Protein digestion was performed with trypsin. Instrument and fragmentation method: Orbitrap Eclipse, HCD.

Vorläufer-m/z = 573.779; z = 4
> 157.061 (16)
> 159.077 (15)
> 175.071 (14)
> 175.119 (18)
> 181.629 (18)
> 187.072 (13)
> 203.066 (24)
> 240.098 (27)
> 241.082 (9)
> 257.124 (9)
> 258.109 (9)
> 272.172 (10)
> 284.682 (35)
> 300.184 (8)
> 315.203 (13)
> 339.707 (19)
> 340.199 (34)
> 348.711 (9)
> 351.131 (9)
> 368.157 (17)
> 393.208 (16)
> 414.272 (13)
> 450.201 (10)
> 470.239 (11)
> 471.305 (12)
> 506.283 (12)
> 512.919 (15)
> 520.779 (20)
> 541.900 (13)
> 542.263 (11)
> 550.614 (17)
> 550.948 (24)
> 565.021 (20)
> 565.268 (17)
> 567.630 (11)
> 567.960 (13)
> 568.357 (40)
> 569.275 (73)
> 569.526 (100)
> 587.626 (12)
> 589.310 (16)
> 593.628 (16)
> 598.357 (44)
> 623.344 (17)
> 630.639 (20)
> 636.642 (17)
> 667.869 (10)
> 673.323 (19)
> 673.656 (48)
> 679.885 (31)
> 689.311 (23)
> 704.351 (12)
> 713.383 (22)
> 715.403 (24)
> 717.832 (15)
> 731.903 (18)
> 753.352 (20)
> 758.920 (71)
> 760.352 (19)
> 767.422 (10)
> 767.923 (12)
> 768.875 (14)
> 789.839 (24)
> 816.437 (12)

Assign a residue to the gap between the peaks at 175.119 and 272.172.
The distance between the peaks is 97.053, which fits the residue mass of proline (P), 97.053.

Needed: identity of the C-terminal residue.
R = arginine.

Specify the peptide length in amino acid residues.
Residues: 20.

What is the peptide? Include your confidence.
QQQEELETEHGTADQPAKPR (prob. 0.99)

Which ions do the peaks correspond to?
y1+ at 175.119; y2+ at 272.172; y4+ at 471.305; y5+ at 568.357; y5++ at 284.682; y6++ at 348.711; y10++ at 520.779; y11++ at 589.310; y11+++ at 393.208; y13++ at 704.351; y14++ at 768.875; y14+++ at 512.919; y15+++ at 550.614; y16+++ at 593.628; y17+++ at 636.642; b2+ at 257.124; y6-NH3++ at 340.199; b2-NH3+ at 240.098; b3-NH3+ at 368.157; b14-H2O++ at 789.839; p-H2O++++ at 569.275; p-NH3++++ at 569.526; internal-GT at 159.077; internal-AD at 187.072; internal-QE at 258.109; y15+++ M+1 at 550.948

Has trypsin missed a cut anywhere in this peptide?
Missed cleavages: none.

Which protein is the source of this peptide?
Bystin isoform X2 (LOC100772765, A0A9J7F7U7), residues 63 to 82; number of other genes with the same peptide: 2.

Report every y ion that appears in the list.
y1, y2, y4, y5, y6, y10, y11, y13, y14, y15, y16 and y17.

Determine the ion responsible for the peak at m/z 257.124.
The identity of the m/z 257.124 peak is b2+: the first 2 residues (QQ), charge 1+.